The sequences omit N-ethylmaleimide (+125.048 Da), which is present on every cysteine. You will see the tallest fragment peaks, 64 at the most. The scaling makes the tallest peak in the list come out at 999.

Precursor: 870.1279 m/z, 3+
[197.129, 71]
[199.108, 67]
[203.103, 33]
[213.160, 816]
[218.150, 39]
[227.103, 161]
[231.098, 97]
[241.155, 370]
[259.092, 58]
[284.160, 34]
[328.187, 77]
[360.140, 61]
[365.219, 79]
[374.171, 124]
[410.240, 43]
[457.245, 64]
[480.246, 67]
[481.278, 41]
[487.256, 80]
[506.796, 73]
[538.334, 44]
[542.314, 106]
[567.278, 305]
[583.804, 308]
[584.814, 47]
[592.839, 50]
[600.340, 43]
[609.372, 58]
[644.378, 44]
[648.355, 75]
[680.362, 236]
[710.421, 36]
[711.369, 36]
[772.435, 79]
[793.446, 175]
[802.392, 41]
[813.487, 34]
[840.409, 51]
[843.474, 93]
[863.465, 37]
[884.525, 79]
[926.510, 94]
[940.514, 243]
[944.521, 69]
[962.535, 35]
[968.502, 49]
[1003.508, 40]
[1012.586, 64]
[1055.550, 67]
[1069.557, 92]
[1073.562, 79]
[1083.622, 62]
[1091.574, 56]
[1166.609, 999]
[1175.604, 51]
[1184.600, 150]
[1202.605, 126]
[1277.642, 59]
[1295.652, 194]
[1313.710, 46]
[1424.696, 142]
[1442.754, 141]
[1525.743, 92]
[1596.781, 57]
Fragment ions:
- 199.108: int EP-CO
- 203.103: int TE-CO
- 213.160: a2
- 218.150: y2
- 227.103: int EP
- 231.098: int TE
- 241.155: b2
- 259.092: int EE
- 328.187: b3
- 360.140: int TEE
- 365.219: y3
- 374.171: int PEF
- 410.240: int PLAQ
- 457.245: b4-H2O
- 480.246: y4
- 481.278: int PLAQA
- 487.256: int PEFL
- 506.796: b9(2+)
- 542.314: b10(2+)
- 567.278: y5
- 583.804: y10(2+)
- 592.839: b11(2+)
- 600.340: int PEFLI
- 648.355: b12-H2O(2+)
- 680.362: y6
- 793.446: y7
- 813.487: b7
- 884.525: b8
- 940.514: y8
- 1003.508: y18(2+)
- 1012.586: b9
- 1069.557: y9
- 1083.622: b10
- 1166.609: y10
- 1175.604: y21-H2O(2+)
- 1184.600: y21(2+)
- 1277.642: y11-H2O
- 1295.652: y11
- 1313.710: b12
- 1424.696: y12
- 1442.754: b13
- 1525.743: y13
- 1596.781: y14
Candidate: (+26.02)-TISFKPLAQATEEPEFLISDFAK - 65%
Observed mass: 2607.362 Da

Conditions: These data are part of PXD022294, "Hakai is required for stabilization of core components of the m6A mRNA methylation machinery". Sample origin: Drosophila melanogaster. Conditions of this sample: strain: S2R+; material: cells; genotype: control knockdown (lacZ dsRNA). enzyme=trypsin. Acquisition details: instrument Q Exactive Plus, fragmentation HCD.